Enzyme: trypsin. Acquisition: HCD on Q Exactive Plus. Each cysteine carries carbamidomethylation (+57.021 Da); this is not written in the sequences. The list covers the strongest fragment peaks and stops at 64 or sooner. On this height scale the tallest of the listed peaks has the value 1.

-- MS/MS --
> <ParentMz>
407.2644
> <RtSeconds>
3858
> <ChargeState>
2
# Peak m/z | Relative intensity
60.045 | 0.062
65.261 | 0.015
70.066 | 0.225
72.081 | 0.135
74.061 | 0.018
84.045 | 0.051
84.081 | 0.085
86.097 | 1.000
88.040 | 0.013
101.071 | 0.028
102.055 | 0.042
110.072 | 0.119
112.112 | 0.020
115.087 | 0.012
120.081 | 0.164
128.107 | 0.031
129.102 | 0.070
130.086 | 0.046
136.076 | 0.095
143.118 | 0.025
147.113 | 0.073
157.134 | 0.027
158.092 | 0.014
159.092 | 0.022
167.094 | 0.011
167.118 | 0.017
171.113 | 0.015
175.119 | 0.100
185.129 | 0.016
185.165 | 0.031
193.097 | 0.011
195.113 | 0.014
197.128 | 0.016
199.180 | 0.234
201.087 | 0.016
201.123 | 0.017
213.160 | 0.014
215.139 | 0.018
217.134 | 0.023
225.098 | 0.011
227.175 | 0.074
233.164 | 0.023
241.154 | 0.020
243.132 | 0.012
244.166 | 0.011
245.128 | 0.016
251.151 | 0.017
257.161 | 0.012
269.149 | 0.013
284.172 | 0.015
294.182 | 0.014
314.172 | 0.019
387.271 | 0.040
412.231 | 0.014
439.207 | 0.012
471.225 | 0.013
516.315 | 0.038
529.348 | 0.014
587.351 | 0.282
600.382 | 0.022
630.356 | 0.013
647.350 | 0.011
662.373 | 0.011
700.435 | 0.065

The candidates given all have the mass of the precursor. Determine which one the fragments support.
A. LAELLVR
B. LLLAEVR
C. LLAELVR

It is C, LLAELVR. Ion matches (b and y): 5 for A, 5 for B and 7 for C.

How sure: very likely, 95%
Peak annotations: 175.119: y1 | 387.271: y3 | 516.315: y4 | 587.351: y5 | 294.182: y5²⁺ | 700.435: y6 | 227.175: b2 | 158.092: y1-NH3 | 257.161: y2-NH3 | 199.180: a2 | 157.134: LA-CO internal | 185.129: LA internal | 185.165: LV-CO internal | 201.087: AE internal | 213.160: LV internal | 215.139: EL-CO internal | 243.132: EL internal | 314.172: LAE internal | 72.081: imm V | 84.045: imm E-H2O | 86.097: imm L/I | 102.055: imm E